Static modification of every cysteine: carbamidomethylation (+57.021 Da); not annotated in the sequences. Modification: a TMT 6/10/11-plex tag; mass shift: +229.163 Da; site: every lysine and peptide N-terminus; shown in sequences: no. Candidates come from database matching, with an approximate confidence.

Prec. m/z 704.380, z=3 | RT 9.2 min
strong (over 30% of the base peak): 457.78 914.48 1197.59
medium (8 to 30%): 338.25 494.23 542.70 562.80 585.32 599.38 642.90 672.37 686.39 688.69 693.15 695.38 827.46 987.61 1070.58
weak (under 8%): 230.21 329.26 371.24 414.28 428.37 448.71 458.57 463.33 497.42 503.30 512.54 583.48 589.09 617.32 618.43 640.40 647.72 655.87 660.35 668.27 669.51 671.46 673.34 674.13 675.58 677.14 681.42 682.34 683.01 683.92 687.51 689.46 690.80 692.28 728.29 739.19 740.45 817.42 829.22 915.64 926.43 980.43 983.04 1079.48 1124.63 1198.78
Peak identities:
mz,ion
463.33,y2 +SK
817.42,y5 +PEQ
914.48,y6 +P
457.78,y6++
1124.63,y8 +PI
562.80,y8++
642.90,y9++ +C
692.28,y10++ +V
503.30,b3 +DSA
728.29,b5 +PQ
827.46,b6 +V
987.61,b7 +C
494.23,b7++
542.70,b8++ +P
1197.59,b9 +I
599.38,b9++
915.64,y6 13C
1198.78,b9 13C
Top hit: DSAPQVCPIPPEQSK (confidence 99%)
PTMs: only the fixed ones
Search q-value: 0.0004
Protein match: Serine/threonine-protein kinase MRCK beta (Cdc42bpb, Q7TT50)
Taxon: Mus musculus
Observed mass: 2110.118 Da

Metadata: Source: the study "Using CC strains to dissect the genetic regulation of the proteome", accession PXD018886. The sample derives from Mus musculus. Experimental condition: material: liver; strain: Collaborative Cross inbred strains (mixed); mixed: 10 Collaborative Cross mice of both sexes plus pooled reference channel. enzyme=trypsin. Mass spectrometer: Orbitrap Fusion Lumos. Fragmentation method: CID. Low-resolution MS/MS; allow 0.5 m/z on fragment masses.